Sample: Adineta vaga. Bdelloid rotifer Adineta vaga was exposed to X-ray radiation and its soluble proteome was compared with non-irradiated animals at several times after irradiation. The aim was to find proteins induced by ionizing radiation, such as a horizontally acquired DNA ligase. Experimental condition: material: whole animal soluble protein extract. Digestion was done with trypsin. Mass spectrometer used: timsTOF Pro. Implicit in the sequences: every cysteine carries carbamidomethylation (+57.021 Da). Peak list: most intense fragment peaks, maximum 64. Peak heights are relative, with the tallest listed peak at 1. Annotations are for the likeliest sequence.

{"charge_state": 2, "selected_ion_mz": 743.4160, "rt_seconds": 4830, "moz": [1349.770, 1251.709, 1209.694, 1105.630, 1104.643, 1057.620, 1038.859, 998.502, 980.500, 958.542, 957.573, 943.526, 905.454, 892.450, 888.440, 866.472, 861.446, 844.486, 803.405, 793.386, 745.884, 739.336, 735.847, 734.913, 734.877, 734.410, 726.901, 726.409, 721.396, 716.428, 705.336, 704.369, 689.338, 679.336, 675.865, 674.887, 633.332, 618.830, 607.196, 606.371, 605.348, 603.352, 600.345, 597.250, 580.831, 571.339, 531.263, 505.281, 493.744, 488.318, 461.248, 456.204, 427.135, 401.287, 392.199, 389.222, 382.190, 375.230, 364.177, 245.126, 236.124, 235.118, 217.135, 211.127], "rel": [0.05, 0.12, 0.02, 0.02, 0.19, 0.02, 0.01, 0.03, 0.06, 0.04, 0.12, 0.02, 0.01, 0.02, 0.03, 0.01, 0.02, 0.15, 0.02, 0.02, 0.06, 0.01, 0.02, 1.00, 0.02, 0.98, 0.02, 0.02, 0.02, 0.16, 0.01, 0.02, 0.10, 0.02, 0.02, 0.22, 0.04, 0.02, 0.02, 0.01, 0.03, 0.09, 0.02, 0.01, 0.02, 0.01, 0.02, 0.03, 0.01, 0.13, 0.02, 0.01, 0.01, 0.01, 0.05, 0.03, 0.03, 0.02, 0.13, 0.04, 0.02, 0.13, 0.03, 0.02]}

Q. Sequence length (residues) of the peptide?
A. 12 amino acid residues.

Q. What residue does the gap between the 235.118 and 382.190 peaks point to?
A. The match is phenylalanine (F): gap 147.072, residue mass 147.068.

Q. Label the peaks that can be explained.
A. 217.135 int(PF-CO) | 235.118 b2 | 245.126 int(PF) | 364.177 b3-H2O | 382.190 b3 | 392.199 int(PFF) | 401.287 y3 | 488.318 y4 | 505.281 int(PFFL) | 603.352 y5 | 674.887 y11²⁺ | 716.428 y6 | 734.410 parent-H2O²⁺ | 734.913 parent-NH3²⁺ | 844.486 y7 | 866.472 b7-NH3 | 957.573 y8 | 980.500 b8-H2O | 998.502 b8 | 1104.643 y9 | 1251.709 y10

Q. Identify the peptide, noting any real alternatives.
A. {"HPFFLQLDSLIR": "confident, 99%"}

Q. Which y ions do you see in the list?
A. y3, y4, y5, y6, y7, y8, y9, y10 and y11.